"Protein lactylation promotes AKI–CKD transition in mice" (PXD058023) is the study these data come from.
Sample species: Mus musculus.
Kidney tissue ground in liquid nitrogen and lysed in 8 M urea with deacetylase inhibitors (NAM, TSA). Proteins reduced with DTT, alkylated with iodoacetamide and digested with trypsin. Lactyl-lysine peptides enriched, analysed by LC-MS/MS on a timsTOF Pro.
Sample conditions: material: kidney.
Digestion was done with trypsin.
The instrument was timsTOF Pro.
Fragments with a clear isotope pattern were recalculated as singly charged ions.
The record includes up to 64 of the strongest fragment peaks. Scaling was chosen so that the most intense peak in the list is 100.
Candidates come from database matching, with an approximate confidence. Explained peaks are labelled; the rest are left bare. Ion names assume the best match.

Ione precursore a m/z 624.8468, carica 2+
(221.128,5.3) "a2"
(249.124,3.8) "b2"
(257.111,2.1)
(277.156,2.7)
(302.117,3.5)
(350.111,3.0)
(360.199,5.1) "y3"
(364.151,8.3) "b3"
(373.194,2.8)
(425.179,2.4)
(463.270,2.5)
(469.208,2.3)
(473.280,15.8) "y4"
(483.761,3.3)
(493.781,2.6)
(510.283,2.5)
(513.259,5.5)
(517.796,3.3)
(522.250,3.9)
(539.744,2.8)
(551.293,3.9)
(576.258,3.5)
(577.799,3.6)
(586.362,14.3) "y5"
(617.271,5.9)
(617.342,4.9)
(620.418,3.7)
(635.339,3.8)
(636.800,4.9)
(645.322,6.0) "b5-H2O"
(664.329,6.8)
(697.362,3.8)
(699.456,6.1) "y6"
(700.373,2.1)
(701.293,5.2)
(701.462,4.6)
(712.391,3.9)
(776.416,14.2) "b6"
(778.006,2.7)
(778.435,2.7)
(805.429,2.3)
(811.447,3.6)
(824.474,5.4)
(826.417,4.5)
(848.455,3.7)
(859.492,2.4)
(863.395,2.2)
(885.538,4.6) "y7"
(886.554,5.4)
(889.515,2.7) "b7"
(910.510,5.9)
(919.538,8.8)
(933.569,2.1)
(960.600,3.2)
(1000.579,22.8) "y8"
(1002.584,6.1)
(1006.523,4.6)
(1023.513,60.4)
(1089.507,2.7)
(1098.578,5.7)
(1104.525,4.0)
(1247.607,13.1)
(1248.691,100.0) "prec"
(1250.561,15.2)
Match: TFDK[Carboxymethyl]ILIANR
Probability: 75%
Measured neutral mass: 1247.679 Da